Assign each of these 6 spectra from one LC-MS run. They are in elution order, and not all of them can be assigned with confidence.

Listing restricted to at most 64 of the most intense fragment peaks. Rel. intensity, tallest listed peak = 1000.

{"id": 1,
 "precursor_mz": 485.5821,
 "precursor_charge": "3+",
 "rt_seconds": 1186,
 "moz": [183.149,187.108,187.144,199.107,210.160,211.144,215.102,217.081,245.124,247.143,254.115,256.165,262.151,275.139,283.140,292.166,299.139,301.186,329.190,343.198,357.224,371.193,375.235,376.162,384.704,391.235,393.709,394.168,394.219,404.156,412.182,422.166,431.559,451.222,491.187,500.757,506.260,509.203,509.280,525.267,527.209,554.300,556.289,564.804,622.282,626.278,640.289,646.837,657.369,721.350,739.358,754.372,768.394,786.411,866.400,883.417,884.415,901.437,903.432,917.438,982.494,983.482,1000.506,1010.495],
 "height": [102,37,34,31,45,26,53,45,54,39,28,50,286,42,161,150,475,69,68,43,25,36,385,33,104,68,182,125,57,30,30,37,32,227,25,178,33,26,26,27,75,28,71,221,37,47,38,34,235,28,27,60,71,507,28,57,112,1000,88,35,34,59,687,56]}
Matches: {"YYKVDEN[-17.0265]GKISR": 0.75}
Fragment assignments: 262.15: y2 | 375.24: y3 | 657.37: y6 | 329.19: y6++ | 786.41: y7 | 393.71: y7++ | 901.44: y8 | 451.22: y8++ | 1000.51: y9 | 500.76: y9++ | 564.80: y10++ | 554.30: b4 | 245.12: y2-NH3 | 357.22: y3-H2O | 768.39: y7-H2O | 384.70: y7-H2O++ | 884.42: y8-NH3 | 982.49: y9-H2O | 983.48: y9-NH3 | 556.29: y10-NH3++ | 299.14: a2 | 187.11: internal VD-CO | 215.10: internal VD | 283.14: internal N[-17.0265]GK | 292.17: internal YK | 343.20: internal KVD | 391.24: internal YKV | 412.18: internal EN[-17.0265]GK | 506.26: internal YKVD

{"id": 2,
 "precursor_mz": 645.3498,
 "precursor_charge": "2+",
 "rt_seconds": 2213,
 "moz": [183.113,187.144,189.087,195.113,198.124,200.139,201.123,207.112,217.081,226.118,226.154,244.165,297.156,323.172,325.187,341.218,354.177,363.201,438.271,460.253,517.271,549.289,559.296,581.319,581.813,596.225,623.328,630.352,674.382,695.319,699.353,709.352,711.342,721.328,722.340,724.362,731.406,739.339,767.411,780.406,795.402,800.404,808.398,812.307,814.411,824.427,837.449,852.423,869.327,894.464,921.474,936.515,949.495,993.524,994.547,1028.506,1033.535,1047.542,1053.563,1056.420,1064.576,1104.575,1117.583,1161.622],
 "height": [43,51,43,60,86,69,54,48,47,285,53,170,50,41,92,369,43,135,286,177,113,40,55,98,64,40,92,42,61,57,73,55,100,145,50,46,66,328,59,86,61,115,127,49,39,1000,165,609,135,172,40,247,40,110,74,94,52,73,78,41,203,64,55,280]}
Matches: {"QPAYVK[+57.0215]ELER": 0.25, "PQLVIGGESFSR": 0.20}
Another sequence also explains some of the peaks.
Fragment assignments, assuming the first: 731.41: y5 | 993.52: y7 | 1064.58: y8 | 1161.62: y9 | 581.32: y9++ | 226.12: b2 | 297.16: b3 | 559.30: b5 | 1047.54: y8-NH3 | 549.29: b9-H2O++ | 198.12: a2

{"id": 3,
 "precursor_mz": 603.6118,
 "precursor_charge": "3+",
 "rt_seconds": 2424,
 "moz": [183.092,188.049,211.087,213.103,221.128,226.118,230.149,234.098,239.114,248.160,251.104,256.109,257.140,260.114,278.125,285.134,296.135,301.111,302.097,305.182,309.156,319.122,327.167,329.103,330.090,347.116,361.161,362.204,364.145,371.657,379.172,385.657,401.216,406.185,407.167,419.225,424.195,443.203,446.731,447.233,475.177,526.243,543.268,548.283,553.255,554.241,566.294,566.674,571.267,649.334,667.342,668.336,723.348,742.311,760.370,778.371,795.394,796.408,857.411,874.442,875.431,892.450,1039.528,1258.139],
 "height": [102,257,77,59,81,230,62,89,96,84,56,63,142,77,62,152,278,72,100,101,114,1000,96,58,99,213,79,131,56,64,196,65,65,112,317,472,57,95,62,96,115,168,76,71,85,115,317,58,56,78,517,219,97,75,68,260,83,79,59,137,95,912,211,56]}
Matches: {"C[+57.0215]WQGTHFPQTFGGGTK": 0.99}
Specificity: one end was not made by the enzyme
Fragment assignments: 248.16: y2 | 305.18: y3 | 362.20: y4 | 419.23: y5 | 566.29: y6 | 667.34: y7 | 795.39: y8 | 892.45: y9 | 446.73: y9++ | 1039.53: y10 | 347.12: b2 | 475.18: b3 | 385.66: b6++ | 230.15: y2-H2O | 401.22: y5-H2O | 548.28: y6-H2O | 649.33: y7-H2O | 778.37: y8-NH3 | 874.44: y9-H2O | 875.43: y9-NH3 | 723.35: y14-NH3++ | 329.10: b2-H2O | 319.12: a2 | 226.12: internal PQ | 239.11: internal TH | 257.14: internal HF-CO | 278.13: internal GTH-H2O | 285.13: internal HF | 296.14: internal GTH | 309.16: internal PQT-H2O | 327.17: internal PQT | 424.20: internal QGTH | 443.20: internal GTHF

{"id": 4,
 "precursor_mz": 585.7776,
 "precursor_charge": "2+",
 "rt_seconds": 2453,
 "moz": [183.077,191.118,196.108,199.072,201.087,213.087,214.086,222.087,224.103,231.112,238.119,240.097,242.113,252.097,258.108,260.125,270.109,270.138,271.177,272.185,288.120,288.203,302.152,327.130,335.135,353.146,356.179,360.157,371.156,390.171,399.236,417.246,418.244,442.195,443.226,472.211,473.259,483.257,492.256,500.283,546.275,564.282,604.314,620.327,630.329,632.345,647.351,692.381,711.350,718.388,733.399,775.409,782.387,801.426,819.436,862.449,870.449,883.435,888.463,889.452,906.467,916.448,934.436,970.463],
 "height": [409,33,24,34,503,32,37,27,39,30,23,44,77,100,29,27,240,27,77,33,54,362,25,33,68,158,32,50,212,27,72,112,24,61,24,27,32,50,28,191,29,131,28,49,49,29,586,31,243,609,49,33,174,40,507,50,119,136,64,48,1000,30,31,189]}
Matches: {"[+42.0106]-ASSTAYMELR": 0.90}
Fragment assignments: 288.20: y2 | 417.25: y3 | 711.35: y5 | 356.18: y5++ | 782.39: y6 | 883.44: y7 | 970.46: y8 | 201.09: b2 | 288.12: b3 | 271.18: y2-NH3 | 399.24: y3-H2O | 183.08: b2-H2O | 270.11: b3-H2O | 371.16: b4-H2O | 442.20: b5-H2O | 260.13: a3

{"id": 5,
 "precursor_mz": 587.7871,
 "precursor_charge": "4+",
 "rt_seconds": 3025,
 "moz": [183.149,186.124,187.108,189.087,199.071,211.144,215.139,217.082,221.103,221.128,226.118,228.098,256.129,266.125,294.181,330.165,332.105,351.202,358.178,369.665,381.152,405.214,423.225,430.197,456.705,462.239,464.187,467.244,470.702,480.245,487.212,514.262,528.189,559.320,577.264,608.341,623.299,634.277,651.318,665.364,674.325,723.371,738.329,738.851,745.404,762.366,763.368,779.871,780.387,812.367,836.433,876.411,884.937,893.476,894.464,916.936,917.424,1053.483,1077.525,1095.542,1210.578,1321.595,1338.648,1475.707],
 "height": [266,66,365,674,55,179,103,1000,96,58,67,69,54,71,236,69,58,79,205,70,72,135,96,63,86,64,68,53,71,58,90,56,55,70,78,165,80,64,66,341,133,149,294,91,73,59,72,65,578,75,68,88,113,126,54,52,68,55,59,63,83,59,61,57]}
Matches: unidentified

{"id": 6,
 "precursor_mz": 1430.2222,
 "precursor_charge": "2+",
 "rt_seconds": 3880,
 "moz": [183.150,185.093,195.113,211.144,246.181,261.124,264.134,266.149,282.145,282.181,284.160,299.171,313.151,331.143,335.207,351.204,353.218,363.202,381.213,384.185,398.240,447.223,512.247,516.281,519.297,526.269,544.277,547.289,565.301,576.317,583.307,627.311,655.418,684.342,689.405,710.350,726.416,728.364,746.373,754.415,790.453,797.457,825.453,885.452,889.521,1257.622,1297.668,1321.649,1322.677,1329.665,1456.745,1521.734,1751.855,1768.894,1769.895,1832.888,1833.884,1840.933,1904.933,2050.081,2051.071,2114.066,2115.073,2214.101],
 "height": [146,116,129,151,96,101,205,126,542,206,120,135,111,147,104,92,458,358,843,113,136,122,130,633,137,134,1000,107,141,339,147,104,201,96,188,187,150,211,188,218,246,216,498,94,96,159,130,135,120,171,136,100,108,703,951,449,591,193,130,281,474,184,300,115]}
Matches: no peptide assigned

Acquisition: The proteins were cleaved with trypsin. These are HCD spectra acquired on Q Exactive.